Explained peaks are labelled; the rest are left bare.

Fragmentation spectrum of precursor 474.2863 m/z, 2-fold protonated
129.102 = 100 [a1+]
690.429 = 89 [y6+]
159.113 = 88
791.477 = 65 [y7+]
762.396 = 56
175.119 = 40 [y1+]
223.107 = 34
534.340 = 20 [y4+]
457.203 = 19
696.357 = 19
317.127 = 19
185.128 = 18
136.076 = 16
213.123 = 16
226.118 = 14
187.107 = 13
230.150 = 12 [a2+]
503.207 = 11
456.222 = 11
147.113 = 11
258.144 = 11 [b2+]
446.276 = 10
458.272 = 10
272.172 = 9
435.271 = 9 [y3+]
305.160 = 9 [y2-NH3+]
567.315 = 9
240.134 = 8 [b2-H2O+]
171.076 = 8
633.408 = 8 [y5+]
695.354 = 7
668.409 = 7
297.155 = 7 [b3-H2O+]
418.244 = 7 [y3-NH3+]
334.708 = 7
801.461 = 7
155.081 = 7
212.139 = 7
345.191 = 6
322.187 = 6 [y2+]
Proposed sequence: (cam)-VTGVVLFR
Probability correct: 0.85
Modified residues: carbamidomethylation on the N-terminus; Explained intensity: 47%; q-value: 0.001; Neutral mass: 946.558 Da; Stretches of unproven order: none

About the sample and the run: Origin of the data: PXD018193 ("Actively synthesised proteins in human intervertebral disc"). The sample is from Homo sapiens. Recorded for this sample: material: annulus fibrosus; treatment: ex vivo explant culture with heavy arginine and lysine in hypoxia (1% oxygen); time: 7 days; medium: arginine- and lysine-free alpha-MEM with 10% dialysed FBS, Arg6 and Lys4. Peptides were generated by digestion with trypsin. The mass spectrometer used was Orbitrap Fusion Lumos, with HCD as the fragmentation method.